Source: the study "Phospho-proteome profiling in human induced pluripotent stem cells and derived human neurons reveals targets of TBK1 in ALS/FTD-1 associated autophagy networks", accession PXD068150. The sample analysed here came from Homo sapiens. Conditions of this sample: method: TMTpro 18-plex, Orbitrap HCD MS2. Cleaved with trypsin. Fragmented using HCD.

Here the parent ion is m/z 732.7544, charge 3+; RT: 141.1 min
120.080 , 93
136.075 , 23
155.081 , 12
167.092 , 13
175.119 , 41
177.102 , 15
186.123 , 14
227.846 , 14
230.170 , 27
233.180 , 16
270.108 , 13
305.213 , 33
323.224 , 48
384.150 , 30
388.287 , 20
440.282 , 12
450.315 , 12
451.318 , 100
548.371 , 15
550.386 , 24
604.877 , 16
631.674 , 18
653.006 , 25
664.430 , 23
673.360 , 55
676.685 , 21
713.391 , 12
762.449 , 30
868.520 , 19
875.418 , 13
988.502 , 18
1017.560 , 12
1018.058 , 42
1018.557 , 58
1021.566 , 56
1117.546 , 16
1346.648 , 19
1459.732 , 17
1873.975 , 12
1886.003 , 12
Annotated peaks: 175.119: y1, 673.360: y5, 875.418: y7, 988.502: y8, 1117.546: y9, 1346.648: y11, 1459.732: y12, 604.877: b5++, 762.449: b8++, 305.213: cleaved tag
Best candidate: (+304.21)-K(+304.21)ITQELSDLQQER
Certainty: 99%
Close rivals: none close
Formula: C82[13C]14H164N22[15N]4O31; Calculated mass: 2195.2407 Da; Mass error: +0.3 ppm; Share of listed intensity explained: 24%; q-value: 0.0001; Source protein: CDK5 regulatory subunit-associated protein 2 (CDK5RAP2, Q96SN8); Taxon: Homo sapiens; Order not fixed by the main ion series: T3-Q4, S7-D8, L9-E12